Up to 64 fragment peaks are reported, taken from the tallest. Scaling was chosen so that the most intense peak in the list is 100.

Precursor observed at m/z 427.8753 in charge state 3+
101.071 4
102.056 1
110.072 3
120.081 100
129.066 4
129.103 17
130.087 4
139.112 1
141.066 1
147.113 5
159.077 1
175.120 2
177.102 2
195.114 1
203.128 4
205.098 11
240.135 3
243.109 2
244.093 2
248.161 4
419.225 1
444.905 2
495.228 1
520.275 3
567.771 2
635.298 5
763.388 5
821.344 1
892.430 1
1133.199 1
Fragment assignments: 120.081 -> imm. F; 129.103 -> y1-H2O; 205.098 -> b2; 635.298 -> y6; 147.113 -> y1; 763.388 -> y7; 248.161 -> y2; 130.087 -> y1-NH3; 101.071 -> int(GA-CO); 129.066 -> int(GA); 520.275 -> y5; 567.771 -> y11++; 177.102 -> a2; 243.109 -> int(GAN); 244.093 -> int(NE); 102.056 -> imm. E; 495.228 -> y9-NH3++; 892.430 -> y8; 141.066 -> int(TG-H2O); 419.225 -> y4; 159.077 -> int(TG)
Candidate sequences:
1. FGANEKDTGNTK 0.99
Elemental formula: C53H84N16O21; Calculated monoisotopic mass: 1280.5997 Da; Error: +3.4 ppm; Bond coverage: 9 of 11; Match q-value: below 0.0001

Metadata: Conditions of this sample: material: cell pellet. Proteolysis: trypsin. Data acquired on Q Exactive.